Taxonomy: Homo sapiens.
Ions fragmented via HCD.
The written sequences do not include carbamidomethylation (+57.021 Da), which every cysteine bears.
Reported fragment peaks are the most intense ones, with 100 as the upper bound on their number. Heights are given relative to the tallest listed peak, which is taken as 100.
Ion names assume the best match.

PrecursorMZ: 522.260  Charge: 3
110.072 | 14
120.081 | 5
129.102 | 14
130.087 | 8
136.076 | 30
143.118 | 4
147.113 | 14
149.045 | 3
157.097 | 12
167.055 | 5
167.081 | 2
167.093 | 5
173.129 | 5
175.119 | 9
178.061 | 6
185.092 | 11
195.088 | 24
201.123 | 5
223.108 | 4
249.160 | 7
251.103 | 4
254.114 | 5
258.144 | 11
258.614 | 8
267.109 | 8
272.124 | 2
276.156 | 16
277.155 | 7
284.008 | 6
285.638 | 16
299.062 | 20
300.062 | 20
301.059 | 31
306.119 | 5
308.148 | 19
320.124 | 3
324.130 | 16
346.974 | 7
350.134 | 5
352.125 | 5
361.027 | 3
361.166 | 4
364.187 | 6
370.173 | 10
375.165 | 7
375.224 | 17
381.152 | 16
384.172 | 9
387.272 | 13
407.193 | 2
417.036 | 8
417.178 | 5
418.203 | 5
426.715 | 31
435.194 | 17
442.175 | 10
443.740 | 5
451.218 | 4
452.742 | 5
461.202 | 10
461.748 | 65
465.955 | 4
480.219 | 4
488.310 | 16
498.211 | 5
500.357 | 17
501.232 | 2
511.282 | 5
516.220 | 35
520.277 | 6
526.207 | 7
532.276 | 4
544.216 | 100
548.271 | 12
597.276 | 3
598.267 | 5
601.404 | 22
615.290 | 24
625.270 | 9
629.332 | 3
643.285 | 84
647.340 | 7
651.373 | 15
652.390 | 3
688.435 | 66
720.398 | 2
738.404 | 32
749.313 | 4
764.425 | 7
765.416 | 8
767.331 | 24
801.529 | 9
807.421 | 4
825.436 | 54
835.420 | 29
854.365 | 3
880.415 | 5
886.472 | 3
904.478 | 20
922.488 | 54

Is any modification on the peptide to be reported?
The answer is no.

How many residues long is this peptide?
Its length is 14 residues.

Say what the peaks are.
- 544.216: b5
- 643.285: b6
- 461.748: y8(2+)
- 922.488: y8
- 825.436: y7
- 516.220: a5
- 738.404: y6
- 136.076: Imm-Y
- 615.290: a6
- 195.088: b2
- 904.478: y8-H2O
- 375.224: y3
- 276.156: y2
- 381.152: b4
- 324.130: b3
- 488.310: y4
- 651.373: y5
- 129.102: y1-H2O
- 110.072: Imm-H
- 147.113: y1
- 548.271: int. PSSYL
- 157.097: int. PS-CO
- 258.144: y2-H2O
- 185.092: int. PS
- 625.270: b6-H2O
- 130.087: y1-NH3
- 267.109: int. HE
- 277.155: int. YL
- 526.207: b5-H2O
- 647.340: int. PSSYLV
- 249.160: int. YL-CO
- 364.187: int. SYL
- 254.114: int. PSS-H2O
- 350.134: int. EGY
- 306.119: b3-H2O
- 167.093: a2
- 452.742: y8-H2O(2+)
- 511.282: y9(2+)
- 451.218: int. SSYL
- 807.421: y7-H2O
- 251.103: int. SY
- 223.108: int. SY-CO
- 720.398: y6-H2O
- 272.124: int. PSS
- 167.081: int. PS-H2O

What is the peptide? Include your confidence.
* GHEGYVPSSYLVEK | 99%

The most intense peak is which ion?
What appears at m/z 544.216 is b5, namely the first 5 residues (GHEGY), charge 1+.

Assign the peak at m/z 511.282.
mz=511.282; ion=y9(2+); description=the last 9 residues (VPSSYLVEK), charge 2+

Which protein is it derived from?
Tyrosine-protein kinase ITK/TSK (ITK, Q08881), residues 216 to 229.